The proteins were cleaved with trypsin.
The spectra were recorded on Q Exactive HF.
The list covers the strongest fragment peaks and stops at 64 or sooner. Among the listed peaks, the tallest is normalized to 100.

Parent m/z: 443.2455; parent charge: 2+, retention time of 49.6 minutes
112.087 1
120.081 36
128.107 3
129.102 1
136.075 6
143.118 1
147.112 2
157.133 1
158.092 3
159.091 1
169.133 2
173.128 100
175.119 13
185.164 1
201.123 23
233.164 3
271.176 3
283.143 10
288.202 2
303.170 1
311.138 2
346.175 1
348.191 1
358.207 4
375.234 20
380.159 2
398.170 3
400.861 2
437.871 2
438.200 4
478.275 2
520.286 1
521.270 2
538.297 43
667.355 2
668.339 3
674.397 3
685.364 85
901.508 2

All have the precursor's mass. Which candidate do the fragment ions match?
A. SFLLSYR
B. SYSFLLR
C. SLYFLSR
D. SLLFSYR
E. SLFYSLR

E, SLFYSLR. Matches among the b and y ions: 3 for A, 2 for B, 4 for C, 3 for D and 7 for E.

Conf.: 0.99
Peaks accounted for: imm R-NH3 112.087 | imm F 120.081 | imm Y 136.075 | y1-NH3 158.092 | a2 173.128 | y1 175.119 | b2 201.123 | y2-NH3 271.176 | internal-FY-CO 283.143 | y2 288.202 | internal-FY 311.138 | b3 348.191 | y3-NH3 358.207 | y3 375.234 | internal-FYS-H2O 380.159 | internal-FYS 398.170 | y4-H2O 520.286 | y4-NH3 521.270 | y4 538.297 | y5-H2O 667.355 | y5-NH3 668.339 | y5 685.364